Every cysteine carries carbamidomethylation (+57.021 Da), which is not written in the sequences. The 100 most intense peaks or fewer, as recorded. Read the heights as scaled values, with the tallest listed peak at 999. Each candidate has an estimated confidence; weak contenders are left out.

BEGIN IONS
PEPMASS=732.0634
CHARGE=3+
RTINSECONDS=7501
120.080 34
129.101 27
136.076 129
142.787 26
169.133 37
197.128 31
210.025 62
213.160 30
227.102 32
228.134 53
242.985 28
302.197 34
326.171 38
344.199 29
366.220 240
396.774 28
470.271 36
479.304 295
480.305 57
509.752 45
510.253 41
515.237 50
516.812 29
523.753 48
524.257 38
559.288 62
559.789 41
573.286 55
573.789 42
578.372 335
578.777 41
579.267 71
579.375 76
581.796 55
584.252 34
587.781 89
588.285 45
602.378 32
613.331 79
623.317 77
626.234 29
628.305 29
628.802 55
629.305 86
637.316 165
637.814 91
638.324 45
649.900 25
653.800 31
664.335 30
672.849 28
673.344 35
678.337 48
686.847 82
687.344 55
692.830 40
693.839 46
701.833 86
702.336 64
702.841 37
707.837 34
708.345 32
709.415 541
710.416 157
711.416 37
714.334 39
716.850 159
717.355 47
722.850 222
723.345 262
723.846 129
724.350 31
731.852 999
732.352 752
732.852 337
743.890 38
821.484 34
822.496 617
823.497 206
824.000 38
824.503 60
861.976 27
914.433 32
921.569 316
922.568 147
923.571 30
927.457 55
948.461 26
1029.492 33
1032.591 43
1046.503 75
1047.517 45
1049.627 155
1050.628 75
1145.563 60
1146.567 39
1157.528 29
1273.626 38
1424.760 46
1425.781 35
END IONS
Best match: VPEEEK(+4.03)DTNVQVLMVLGAGR(+6.02)
Estimated probability: 99%
Modified residues: a SILAC label on K6 and a heavy SILAC label on R20
Molecular formula: C87[13C]6H154[2H]4N26O32S
Monoisotopic mass: 2193.1709 Da
Species: Homo sapiens
Order not fixed by the main ion series: V1-P2, K6-N9, G17-R20
Assigned peaks: y4 at 366.220, y5 at 479.304, y6 at 578.372, y7 at 709.415, y8 at 822.496, y9 at 921.569, y10 at 1049.627, b2 at 197.128, b3 at 326.171, b5 at 584.252, b9 at 1046.503, b9^2 at 523.753, b10 at 1145.563, b10^2 at 573.286, b11 at 1273.626, b11^2 at 637.316, b12^2 at 686.847, y10-NH3 at 1032.591, y16-NH3^2 at 861.976, b8-H2O at 914.433, b9-NH3^2 at 515.237, b11-H2O^2 at 628.305, b11-NH3^2 at 628.802, b12-NH3^2 at 678.337, a2 at 169.133, int. VL at 213.160, int. PE at 227.102, int. VQ at 228.134, int. VLM at 344.199, y5 M+1 at 480.305, b9^2 M+1 at 524.257, b10^2 M+1 at 573.789, y6 M+1 at 579.375, b11^2 M+1 at 637.814, b12^2 M+1 at 687.344, y7 M+1 at 710.416, y7 M+2 at 711.416, y8 M+1 at 823.497, y8 M+2 at 824.503, y9 M+1 at 922.568, y9 M+2 at 923.571, y10 M+1 at 1050.628, b10 M+1 at 1146.567

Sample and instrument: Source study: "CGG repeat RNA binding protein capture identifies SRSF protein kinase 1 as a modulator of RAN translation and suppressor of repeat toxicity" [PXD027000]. Biological source: Homo sapiens. Conditions of this sample: strain: HEK293T; material: cells; extract: FLAG pull-down of PP7-tagged RNA. The proteins were cleaved with trypsin. Measured on Orbitrap Fusion (HCD).